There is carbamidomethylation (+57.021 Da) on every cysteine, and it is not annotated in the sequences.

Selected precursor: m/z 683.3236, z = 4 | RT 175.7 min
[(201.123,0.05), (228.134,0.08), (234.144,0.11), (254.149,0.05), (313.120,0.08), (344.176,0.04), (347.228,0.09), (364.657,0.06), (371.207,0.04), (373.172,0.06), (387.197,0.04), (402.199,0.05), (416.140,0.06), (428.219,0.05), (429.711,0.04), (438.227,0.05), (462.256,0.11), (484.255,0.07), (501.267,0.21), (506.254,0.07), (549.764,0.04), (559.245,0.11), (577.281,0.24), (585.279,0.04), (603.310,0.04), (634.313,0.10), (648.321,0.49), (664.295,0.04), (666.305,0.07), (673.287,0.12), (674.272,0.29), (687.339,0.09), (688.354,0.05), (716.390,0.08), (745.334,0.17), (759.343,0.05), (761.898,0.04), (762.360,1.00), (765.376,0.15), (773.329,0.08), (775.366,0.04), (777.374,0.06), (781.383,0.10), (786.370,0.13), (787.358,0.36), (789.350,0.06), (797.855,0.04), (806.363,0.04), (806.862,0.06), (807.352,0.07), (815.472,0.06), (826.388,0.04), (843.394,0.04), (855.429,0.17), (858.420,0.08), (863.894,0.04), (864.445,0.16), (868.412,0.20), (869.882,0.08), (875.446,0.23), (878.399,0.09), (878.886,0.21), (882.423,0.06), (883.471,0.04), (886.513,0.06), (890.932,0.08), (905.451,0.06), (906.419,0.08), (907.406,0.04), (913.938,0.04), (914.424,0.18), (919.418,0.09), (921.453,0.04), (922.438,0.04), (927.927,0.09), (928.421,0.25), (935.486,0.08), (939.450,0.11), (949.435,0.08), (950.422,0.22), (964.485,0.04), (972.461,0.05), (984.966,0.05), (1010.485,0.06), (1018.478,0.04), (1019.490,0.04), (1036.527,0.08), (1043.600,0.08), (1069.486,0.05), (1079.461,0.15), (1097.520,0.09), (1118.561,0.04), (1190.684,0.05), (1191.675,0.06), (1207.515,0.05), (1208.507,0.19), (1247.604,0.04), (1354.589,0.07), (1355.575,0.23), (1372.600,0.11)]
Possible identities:
#1 TREGN[Deamidated]DLYEEFKESGVINADDLSK | probable
Modified residues: deamidation on N5; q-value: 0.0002; Observed mass: 2729.265 Da; Residues the ladder does not order: T1-E3, G4-N5, S14-G15, S23-K24
Fragment matches:
* 762.36 = y7
* 648.32 = y6
* 787.36 = b7
* 674.27 = b6
* 928.42 = b16 2+
* 577.28 = y5
* 1355.58 = b11
* 875.45 = y8
* 950.42 = b8
* 878.89 = b15 2+
* 1208.51 = b10
* 745.33 = y7-NH3
* 1079.46 = b9
* 462.26 = y4
* 559.25 = b5
* 234.14 = y2
* 347.23 = y3
* 919.42 = b16-H2O 2+
* 890.93 = y16 2+
* 228.13 = int. IN
* 869.88 = b15-H2O 2+
* 858.42 = y8-NH3
* 416.14 = int. NADD
* 882.42 = y16-NH3 2+
* 806.86 = b13 2+
* 373.17 = y7-NH3 2+
* 201.12 = int. LS
* 438.23 = y8 2+
* 688.35 = y13 2+
* 402.20 = int. KESG
* 972.46 = y17 2+
* 984.97 = b17 2+
* 797.86 = b13-H2O 2+
* 429.71 = y8-NH3 2+
* 1247.60 = y12
* 387.20 = b3
* 761.90 = y14 2+
* 1118.56 = y11

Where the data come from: The sample: organism: Synechococcus; treatment: uninfected. Cleaved with trypsin. Data were collected with HCD fragmentation on Q Exactive.